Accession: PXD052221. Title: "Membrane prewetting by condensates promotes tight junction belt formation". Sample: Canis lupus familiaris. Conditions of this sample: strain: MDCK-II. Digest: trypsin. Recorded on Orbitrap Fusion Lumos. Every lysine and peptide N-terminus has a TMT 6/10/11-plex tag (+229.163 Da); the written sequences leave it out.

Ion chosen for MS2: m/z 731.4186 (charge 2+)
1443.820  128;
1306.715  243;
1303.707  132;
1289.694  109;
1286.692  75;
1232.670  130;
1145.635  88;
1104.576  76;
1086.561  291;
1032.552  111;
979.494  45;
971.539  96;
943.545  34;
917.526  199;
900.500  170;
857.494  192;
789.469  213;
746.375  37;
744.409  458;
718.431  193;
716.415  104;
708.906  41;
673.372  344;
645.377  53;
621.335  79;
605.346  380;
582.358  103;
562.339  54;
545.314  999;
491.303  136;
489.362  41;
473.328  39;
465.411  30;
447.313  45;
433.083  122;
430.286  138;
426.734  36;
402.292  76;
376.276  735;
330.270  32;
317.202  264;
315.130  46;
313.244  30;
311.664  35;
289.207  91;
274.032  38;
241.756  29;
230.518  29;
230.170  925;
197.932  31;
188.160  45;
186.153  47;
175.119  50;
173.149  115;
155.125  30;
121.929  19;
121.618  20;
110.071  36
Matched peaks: 376.28: y1 +K | 491.30: y2 +D | 605.35: y3 +N | 718.43: y4 +I | 789.47: y5 +A | 917.53: y6 +Q | 1032.55: y7 +D | 1145.64: y8 +L | 317.20: b1 +S | 430.29: b2 +L | 545.31: b3 +D | 673.37: b4 +Q | 744.41: b5 +A | 857.49: b6 +I | 971.54: b7 +N | 1086.56: b8 +D | 900.50: y6-17 | 289.21: a1 | 402.29: a2 | 645.38: a4 | 716.42: a5 | 943.55: a7 | 315.13: int(DQA) | 230.17: intact tag
Candidates:
#1 SLDQAINDK | very high, 99%
Neutral mass: 1460.823 Da | Residues the ladder does not order: none